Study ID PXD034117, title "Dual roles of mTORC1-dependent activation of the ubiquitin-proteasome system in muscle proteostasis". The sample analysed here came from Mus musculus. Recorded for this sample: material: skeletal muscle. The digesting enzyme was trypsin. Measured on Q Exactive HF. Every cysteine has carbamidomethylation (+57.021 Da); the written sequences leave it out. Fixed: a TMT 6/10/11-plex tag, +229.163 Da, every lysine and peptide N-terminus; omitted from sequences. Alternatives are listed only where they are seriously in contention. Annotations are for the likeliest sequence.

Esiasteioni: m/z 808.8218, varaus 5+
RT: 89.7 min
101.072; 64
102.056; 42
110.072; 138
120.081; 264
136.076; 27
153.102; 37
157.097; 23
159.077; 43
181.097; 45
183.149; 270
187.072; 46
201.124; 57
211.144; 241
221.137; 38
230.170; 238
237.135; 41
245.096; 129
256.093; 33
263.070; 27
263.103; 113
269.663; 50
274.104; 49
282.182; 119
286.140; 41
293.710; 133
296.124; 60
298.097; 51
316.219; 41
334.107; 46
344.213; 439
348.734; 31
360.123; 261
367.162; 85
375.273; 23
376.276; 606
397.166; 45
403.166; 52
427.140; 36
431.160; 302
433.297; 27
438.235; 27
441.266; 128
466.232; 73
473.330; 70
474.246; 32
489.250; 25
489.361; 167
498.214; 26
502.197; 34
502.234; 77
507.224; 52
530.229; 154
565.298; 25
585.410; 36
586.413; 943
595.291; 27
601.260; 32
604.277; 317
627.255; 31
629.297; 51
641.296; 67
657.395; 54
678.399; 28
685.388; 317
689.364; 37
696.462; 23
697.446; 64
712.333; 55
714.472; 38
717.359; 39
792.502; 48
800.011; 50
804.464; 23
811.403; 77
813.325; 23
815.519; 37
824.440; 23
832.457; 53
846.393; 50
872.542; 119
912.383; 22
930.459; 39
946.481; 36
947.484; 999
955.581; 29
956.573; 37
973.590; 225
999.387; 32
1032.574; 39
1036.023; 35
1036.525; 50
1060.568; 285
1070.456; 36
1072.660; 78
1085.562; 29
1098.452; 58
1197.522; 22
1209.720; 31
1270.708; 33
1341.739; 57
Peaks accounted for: b6 = 947.484 | y3 = 586.413 | y1 = 376.276 | b1 = 344.213 | b4 = 685.388 | PPFFD internal = 604.277 | APM[+15.9949]D internal = 431.160 | b7 = 1060.568 | IP-CO internal = 183.149 | F immonium = 120.081 | PM[+15.9949]D internal = 360.123 | IP internal = 211.144 | whole tag = 230.170 | y7 = 973.590 | y2 = 489.361 | PM[+15.9949]DAV internal = 530.229 | H immonium = 110.072 | y3++ = 293.710 | PM[+15.9949] internal = 245.096 | b2 = 441.266 | y6 = 872.542 | PLA internal = 282.182 | FD internal = 263.103 | y8 = 1072.660 | PLAPM[+15.9949]D internal = 641.296 | y4-NH3 = 697.446 | Q immonium = 101.072 | VT internal = 201.124 | b10 = 1341.739 | a4 = 657.395 | b5 = 832.457 | PFFD internal = 507.224 | LEC internal = 403.166 | CH internal = 298.097 | PM[+15.9949]DAVV internal = 629.297 | y17++ isotope = 1036.525 | GES internal = 274.104 | M[+15.9949]DA internal = 334.107 | DA internal = 187.072 | CHV internal = 397.166 | SA internal = 159.077 | E immonium = 102.056 | HV internal = 237.135 | a1 = 316.219 | DAV internal = 286.140 | b6-NH3 = 930.459 | a7 = 1032.574 | PPFFDI internal = 717.359 | y4 = 714.472 | y5 = 815.519 | ECH internal = 427.140 | y17++ = 1036.023 | b9 = 1270.708 | GES-H2O internal = 256.093 | y9 = 1209.720 | y7-H2O = 955.581 | y18++ = 1085.562 | M[+15.9949]D internal = 263.070 | CHVT internal = 498.214 | PPFF internal = 489.250 | y4-H2O = 696.462 | a5 = 804.464 | VG internal = 157.097
Candidate: NPPFFDIPLAPM[+15.9949]DAVVGESADLECHVTGTQPIK - firm
Molecular formula: C175[13C]8H285N41[15N]2O55S2 | Calculated mass: 4039.0477 Da | Precursor error: +6.2 ppm | Intensity explained: 85% | Cleavages seen: 19 of 32 | Protein: Titin (Ttn, A2ASS6) | Protein's organism: Mus musculus | Order not fixed by the main ion series: P3-F4, P8-L9, P11-V15, G17-C24